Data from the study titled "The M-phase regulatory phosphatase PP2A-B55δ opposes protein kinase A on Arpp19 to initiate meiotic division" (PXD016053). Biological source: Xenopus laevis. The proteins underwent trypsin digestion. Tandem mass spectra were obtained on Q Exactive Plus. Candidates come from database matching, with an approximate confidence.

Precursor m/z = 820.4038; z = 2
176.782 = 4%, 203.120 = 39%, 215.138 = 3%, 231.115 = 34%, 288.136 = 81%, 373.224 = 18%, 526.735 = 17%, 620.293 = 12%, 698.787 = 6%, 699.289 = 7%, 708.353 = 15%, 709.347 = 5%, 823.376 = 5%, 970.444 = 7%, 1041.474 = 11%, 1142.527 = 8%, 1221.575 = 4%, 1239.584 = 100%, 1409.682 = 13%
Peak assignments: 203.120: a2+, 215.138: LT internal, 231.115: b2+, 288.136: b3+, 620.293: y11++, 708.353: y6+, 823.376: y7+, 970.444: y8+, 1041.474: y9+, 1142.527: y10+, 1221.575: y11-H2O+, 1239.584: y11+, 1409.682: y13+
Proposed peptides: {"MVGLPTAFDMMLTGR": "almost certain"}
Precursor mass error: -0.1 ppm
Observed mass: 1638.793 Da